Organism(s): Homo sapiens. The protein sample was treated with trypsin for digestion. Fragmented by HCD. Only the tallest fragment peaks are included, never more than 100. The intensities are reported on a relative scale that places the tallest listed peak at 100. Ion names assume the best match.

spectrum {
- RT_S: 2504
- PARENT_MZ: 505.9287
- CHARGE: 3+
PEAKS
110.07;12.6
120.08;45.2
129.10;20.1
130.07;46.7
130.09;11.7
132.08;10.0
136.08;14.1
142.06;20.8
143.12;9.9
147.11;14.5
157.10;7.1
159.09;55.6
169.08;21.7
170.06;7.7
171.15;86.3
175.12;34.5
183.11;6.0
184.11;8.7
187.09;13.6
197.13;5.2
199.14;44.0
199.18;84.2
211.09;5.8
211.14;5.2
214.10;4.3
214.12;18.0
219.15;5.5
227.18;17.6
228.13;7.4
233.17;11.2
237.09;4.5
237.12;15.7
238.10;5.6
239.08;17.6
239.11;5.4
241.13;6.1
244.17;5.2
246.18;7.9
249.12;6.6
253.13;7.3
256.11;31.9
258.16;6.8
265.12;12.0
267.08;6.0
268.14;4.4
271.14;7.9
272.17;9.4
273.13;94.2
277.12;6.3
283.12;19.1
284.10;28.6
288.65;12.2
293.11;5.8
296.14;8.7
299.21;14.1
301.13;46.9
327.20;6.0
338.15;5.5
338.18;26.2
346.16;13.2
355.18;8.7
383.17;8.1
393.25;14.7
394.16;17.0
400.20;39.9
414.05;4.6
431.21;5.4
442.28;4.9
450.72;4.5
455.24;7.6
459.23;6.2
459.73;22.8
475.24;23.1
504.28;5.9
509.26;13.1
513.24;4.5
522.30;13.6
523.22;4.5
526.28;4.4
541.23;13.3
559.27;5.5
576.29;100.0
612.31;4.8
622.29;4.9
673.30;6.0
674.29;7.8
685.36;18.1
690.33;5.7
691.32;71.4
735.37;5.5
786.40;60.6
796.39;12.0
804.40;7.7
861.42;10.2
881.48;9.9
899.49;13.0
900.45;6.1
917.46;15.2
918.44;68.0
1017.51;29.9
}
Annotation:
- 175.12: y1 +R
- 338.18: y2 +Y
- 475.24: y3 +H
- 576.29: y4 +T
- 288.65: y4^2
- 691.32: y5 +N[+0.9840]
- 346.16: y5^2
- 804.40: y6 +L
- 861.42: y7 +G
- 431.21: y7^2
- 918.44: y8 +G
- 459.73: y8^2
- 1017.51: y9 +V
- 509.26: y9^2
- 301.13: b2 +NW
- 400.20: b3 +V
- 559.27: y4-NH3
- 673.30: y5-H2O
- 674.29: y5-NH3
- 450.72: y8-H2O^2
- 283.12: b2-H2O
- 284.10: b2-NH3
- 383.17: b3-NH3
- 273.13: a2
- 129.10: int(VG-CO)
- 157.10: int(VG)
- 171.15: int(VV-CO)
- 199.14: int(VV)
- 214.12: int(VGG)
- 228.13: int(GGL)
- 239.11: int(TH)
- 327.20: int(VGGL)
- 110.07: immonium H
- 136.08: immonium Y
- 159.09: immonium W
Suggested sequence: NWVVVGGLN[+0.9840]THYR
Confidence in the match: near certain
Mods: deamidation on N9
Monoisotopic mass: 1514.7630 Da
Precursor error: +0.8 ppm
Matched intensity: 54%
Protein match: Large ribosomal subunit protein uL24m (MRPL24, Q96A35)
Protein positions: 84-96
Protein's organism: Homo sapiens